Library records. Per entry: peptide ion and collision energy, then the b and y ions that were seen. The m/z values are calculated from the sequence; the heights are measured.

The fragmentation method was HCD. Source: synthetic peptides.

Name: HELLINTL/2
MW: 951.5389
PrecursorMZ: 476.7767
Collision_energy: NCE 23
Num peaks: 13
132.102 27 y1
233.150 53 y2
267.109 10 b2
303.684 10 b5^2
347.193 10 y3
360.706 13 b6^2
380.193 10 b3
411.229 46 b7^2
460.277 2 y4
493.277 73 b4
606.361 84 b5
720.404 100 b6
821.452 35 b7

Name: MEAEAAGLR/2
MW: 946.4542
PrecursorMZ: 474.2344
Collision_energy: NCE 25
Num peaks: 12
175.119 2 y1
261.090 48 b2
332.127 13 b3
344.193 1 y7^2
345.224 9 y3
416.262 13 y4
461.170 4 b4
487.299 26 y5
532.207 2 b5
616.341 23 y6
687.378 100 y7
816.421 28 y8

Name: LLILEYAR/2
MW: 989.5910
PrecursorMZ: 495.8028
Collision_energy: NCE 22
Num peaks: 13
175.119 2 y1
227.175 100 b2
246.156 2 y2
340.259 27 b3
382.719 25 y6^2
409.219 11 y3
439.261 3 y7^2
453.344 5 b4
538.262 33 y4
582.386 2 b5
651.346 62 y5
764.430 86 y6
877.514 7 y7

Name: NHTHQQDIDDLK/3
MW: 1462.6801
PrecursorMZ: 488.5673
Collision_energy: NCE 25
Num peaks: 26
147.113 17 y1
245.611 3 b4^2
252.109 17 b2
260.197 80 y2
309.641 11 b5^2
353.157 3 b3
373.670 11 b6^2
375.224 6 y3
431.184 26 b7^2
487.726 9 b8^2
490.216 13 b4
490.251 8 y4
545.239 13 b9^2
556.273 3 y9^2
602.753 100 b10^2
603.335 7 y5
606.796 26 y10^2
618.274 5 b5
659.295 3 b11^2
675.326 3 y11^2
718.362 13 y6
746.333 2 b6
846.420 6 y7
861.360 3 b7
974.479 2 y8
1204.498 1 b10

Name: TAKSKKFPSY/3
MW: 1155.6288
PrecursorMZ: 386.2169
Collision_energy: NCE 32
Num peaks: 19
173.092 21 b2
182.081 100 y1
269.113 23 y2
301.187 5 b3
322.708 3 b6^2
366.166 29 y3
388.219 5 b4
396.242 13 b7^2
444.769 4 b8^2
488.285 10 b9^2
492.779 13 y8^2
513.234 12 y4
516.314 5 b5
528.298 22 y9^2
641.329 7 y5
644.409 4 b6
769.424 5 y6
791.477 7 b7
856.456 15 y7

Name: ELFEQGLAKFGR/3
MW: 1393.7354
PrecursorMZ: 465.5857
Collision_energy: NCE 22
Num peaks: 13
243.134 7 b2
254.156 1 y4^2
289.674 3 y5^2
346.216 1 y6^2
374.727 23 y7^2
379.209 16 y3
438.756 38 y8^2
503.277 70 y9^2
507.304 2 y4
576.812 100 y10^2
578.341 3 y5
633.354 3 y11^2
748.446 2 y7